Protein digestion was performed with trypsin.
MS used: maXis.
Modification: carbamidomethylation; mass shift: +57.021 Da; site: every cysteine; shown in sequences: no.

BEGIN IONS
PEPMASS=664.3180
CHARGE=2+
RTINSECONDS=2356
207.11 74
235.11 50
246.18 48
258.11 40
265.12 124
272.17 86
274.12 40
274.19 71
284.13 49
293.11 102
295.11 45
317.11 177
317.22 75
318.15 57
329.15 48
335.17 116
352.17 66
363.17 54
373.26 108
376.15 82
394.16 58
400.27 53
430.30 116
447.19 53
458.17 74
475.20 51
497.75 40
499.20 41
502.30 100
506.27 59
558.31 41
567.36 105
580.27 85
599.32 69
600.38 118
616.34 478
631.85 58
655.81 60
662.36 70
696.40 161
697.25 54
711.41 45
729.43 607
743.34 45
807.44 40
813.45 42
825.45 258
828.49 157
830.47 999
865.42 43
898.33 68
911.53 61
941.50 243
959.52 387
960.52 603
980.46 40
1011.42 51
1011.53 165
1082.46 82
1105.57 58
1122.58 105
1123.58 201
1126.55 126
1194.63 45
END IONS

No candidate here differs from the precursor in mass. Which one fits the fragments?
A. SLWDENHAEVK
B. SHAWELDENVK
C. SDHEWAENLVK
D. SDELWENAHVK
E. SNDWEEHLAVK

Best fit: E
Matches among the b and y ions: 2 for A, 2 for B, 2 for C, 2 for D and 13 for E.

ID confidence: 99%
Peak identities:
* 246.18 = y2
* 317.22 = y3
* 430.30 = y4
* 567.36 = y5
* 696.40 = y6
* 825.45 = y7
* 1011.53 = y8
* 506.27 = y8²⁺
* 1126.55 = y9
* 317.11 = b3
* 898.33 = b7
* 1011.42 = b8
* 1082.46 = b9
* 807.44 = y7-H2O
* 497.75 = y8-NH3²⁺
* 655.81 = precursor-NH3²⁺